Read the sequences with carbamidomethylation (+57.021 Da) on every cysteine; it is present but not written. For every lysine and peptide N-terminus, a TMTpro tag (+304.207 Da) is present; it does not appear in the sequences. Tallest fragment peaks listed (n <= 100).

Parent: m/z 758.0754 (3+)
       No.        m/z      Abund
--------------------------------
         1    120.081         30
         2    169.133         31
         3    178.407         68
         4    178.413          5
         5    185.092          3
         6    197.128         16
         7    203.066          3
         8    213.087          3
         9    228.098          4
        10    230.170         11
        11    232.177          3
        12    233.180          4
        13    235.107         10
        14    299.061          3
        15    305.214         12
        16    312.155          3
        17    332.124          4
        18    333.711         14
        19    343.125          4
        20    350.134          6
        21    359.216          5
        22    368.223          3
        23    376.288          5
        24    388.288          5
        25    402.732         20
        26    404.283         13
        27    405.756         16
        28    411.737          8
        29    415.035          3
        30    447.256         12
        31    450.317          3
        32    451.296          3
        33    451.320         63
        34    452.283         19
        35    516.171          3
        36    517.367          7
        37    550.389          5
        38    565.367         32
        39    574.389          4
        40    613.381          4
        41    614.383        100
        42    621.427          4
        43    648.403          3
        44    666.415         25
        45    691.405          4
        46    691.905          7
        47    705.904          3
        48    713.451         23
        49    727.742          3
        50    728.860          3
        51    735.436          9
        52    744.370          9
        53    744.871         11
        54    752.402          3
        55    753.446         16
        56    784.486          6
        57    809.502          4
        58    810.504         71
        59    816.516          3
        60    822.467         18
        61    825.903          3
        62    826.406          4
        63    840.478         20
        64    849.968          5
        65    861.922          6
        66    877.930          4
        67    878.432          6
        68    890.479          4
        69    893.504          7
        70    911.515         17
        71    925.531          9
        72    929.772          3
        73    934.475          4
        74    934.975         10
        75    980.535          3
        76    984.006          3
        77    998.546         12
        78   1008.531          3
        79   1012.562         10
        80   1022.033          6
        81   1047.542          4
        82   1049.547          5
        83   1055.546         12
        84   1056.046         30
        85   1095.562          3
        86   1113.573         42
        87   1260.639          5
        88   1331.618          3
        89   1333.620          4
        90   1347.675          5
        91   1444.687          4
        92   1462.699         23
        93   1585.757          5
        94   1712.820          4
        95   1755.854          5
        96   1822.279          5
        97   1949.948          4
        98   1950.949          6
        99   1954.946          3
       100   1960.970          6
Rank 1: FITSSASDFSDPVYK
ID confidence: very high
Close rivals: nothing close
Molecular formula: C92[13C]14H160N18[15N]4O32 | Error: +5.4 ppm | Backbone bonds with an ion: 14 of 14 | Protein match: 3'-5' exoribonuclease 1 (ERI1, Q8IV48) | Species: Homo sapiens | Measured neutral mass: 2271.204 Da
Identified fragments: imm(F) = 120.08, internal PV-CO = 169.13, internal DP-CO = 185.09, internal PV = 197.13, internal SD = 203.07, internal DP = 213.09, internal FS = 235.11, cleaved tag = 305.21, internal DPV = 312.16, internal SDF-H2O = 332.12, internal SDF = 350.13, y4^2 = 405.76, y1 = 451.32, b1 = 452.28, b2 = 565.37, y2 = 614.38, b3-H2O = 648.40, b3 = 666.42, y3 = 713.45, b4-H2O = 735.44, p-NH3^3 = 752.40, b4 = 753.45, y4 = 810.50, b5-H2O = 822.47, b5 = 840.48, b6-H2O = 893.50, b6 = 911.52, y5 = 925.53, b7-H2O = 980.54, b7 = 998.55, y6 = 1012.56, b8-H2O = 1095.56, b8 = 1113.57, b9 = 1260.64, b10 = 1347.68, b11-H2O = 1444.69, b11 = 1462.70

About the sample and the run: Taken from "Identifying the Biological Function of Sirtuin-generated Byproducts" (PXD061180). Derived from Homo sapiens. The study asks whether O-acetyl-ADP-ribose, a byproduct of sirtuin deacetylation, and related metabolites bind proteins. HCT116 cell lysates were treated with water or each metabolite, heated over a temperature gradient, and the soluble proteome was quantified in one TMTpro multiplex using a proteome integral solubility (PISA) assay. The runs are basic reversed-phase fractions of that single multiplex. Sample details: strain: HCT116; material: cell lysate; extract: soluble fraction after 48-58 °C heat gradient; multiplexed treatments: water control, O-acetyl-ADP-ribose, ADP-ribose, nicotinamide, NAD, AMP (1 mM each). The protein sample was treated with trypsin for digestion. Fragment spectra were generated by HCD and measured on Orbitrap Fusion Lumos.